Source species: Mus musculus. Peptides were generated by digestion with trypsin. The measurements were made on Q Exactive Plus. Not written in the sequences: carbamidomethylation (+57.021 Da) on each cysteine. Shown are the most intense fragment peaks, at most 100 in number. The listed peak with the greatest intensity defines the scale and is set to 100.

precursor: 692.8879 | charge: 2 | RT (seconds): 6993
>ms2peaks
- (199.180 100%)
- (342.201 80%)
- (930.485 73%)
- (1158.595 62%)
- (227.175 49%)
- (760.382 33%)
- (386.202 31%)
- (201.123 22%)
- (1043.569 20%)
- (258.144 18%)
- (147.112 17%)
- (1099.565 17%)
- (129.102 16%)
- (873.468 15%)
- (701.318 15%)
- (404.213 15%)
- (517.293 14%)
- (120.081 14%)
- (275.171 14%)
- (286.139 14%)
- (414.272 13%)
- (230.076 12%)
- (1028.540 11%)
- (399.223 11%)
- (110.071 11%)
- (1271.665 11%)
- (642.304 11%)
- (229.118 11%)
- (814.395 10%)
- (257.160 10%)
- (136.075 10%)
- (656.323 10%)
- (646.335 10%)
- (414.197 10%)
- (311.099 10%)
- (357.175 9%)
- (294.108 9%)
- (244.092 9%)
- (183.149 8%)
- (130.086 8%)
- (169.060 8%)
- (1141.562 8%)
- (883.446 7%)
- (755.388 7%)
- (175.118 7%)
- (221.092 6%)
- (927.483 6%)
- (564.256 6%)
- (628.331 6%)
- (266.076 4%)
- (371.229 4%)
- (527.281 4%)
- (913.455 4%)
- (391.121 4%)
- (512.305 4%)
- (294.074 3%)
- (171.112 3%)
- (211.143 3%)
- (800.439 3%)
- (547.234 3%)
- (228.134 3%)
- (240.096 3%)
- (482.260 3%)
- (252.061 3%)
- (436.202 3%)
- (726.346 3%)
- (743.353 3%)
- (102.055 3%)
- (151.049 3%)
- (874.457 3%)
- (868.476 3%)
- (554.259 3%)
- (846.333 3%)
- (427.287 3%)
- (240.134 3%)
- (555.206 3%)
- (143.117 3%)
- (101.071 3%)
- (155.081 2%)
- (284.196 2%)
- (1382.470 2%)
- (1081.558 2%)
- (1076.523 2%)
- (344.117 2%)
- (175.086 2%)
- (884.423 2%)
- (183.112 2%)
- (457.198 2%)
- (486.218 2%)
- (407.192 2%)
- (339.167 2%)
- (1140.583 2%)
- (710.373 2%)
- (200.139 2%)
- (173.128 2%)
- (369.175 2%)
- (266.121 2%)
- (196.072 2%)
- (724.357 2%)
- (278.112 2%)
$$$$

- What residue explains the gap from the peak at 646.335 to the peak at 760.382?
  Gap of 114.047 observed, consistent with residue mass 114.043 for asparagine (N).

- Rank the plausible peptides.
  ILDLGLNEIEQK (prob. 99%)

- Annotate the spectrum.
  y(1) (147.112) | y(2) (275.171) | y(3) (404.213) | y(4) (517.293) | y(5) (646.335) | y(6) (760.382) | y(7) (873.468) | y(8) (930.485) | y(9) (1043.569) | y(10) (1158.595) | b(2) (227.175) | b(3) (342.201) | b(5) (512.305) | b(8) (868.476) | y(1)-H2O (129.102) | y(1)-NH3 (130.086) | y(2)-H2O (257.160) | y(2)-NH3 (258.144) | y(3)-H2O (386.202) | y(5)-H2O (628.331) | y(6)-NH3 (743.353) | y(8)-NH3 (913.455) | y(10)-H2O (1140.583) | y(10)-NH3 (1141.562) | a(2) (199.180) | internal-LG-CO (143.117) | internal-LG (171.112) | internal-LN-CO (200.139) | internal-LD-CO (201.123) | internal-LN (228.134) | internal-LD (229.118) | internal-NE (244.092) | internal-LGL (284.196) | internal-DLG (286.139) | internal-LNE-H2O (339.167) | internal-LNE (357.175) | internal-LDLG (399.223) | internal-GLNE (414.197) | internal-NEIE (486.218) | Q immonium (101.071) | E immonium (102.055)

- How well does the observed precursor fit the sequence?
  Error in ppm: +0.2 (calculated m/z 692.8877).

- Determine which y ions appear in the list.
  y1, y2, y3, y4, y5, y6, y7, y8, y9 and y10.

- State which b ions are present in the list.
  b2, b3, b5 and b8.

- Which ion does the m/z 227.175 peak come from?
  Assignment for m/z 227.175: b(2), i.e. the first 2 residues (IL), charge 1+.